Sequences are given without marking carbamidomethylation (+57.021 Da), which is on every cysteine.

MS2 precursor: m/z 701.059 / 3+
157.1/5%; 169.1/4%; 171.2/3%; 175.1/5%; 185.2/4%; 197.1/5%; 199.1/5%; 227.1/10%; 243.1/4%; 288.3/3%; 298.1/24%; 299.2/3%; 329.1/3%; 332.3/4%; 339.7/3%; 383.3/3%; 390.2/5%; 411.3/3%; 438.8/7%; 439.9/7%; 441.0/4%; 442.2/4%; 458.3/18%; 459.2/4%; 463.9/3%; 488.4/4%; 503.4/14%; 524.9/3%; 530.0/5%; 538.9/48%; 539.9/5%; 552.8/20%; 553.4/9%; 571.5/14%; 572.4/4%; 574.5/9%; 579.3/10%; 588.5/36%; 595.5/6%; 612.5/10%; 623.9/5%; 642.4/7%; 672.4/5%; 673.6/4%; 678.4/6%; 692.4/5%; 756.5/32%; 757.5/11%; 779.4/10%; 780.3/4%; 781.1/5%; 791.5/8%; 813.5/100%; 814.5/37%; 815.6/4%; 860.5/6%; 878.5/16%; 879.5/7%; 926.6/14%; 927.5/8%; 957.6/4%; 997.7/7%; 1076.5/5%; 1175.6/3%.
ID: VPCAIHLSPEAIGGGAIGLIR
Confidence: very high
Competing matches: -
Monoisotopic mass: 2100.1514 Da
Explained intensity: 65%
Source protein: Phosphogluconate dehydratase (edd, A0A7Y7UPC5)
Order not shown by the fragments: V1-P2, C3-I5, G18-L19
Matched peaks: a2 = 169.1 | y1 = 175.1 | b2 = 197.1 | y2 = 288.3 | a3 = 329.1 | b6 2+ = 339.7 | b8 2+ = 439.9 | y4 = 458.3 | y4 iso1 = 459.2 | y10 2+ = 463.9 | b9 2+ = 488.4 | b10 2+ = 552.8 | y5 = 571.5 | y5 iso1 = 572.4 | b11-H2O 2+ = 579.3 | b11 2+ = 588.5 | y13 2+ = 612.5 | y6 = 642.4 | b6 = 678.4 | y8 = 756.5 | y8 iso1 = 757.5 | y16 2+ = 781.1 | b7 = 791.5 | y9 = 813.5 | y9 iso1 = 814.5 | b8-H2O = 860.5 | b8 = 878.5 | b8 iso1 = 879.5 | y10 = 926.6 | y10 iso1 = 927.5 | b9-H2O = 957.6 | y11 = 997.7 | b11 = 1175.6

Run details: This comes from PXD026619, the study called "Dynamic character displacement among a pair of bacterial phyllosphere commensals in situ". The study's record names Rhizobium sp. Leaf68 and Sphingomonas sp. Leaf257. Proteins were cut into peptides with trypsin. The instrument was Orbitrap Fusion, and the fragmentation method was HCD. Fragment m/z values are accurate only to about 0.5.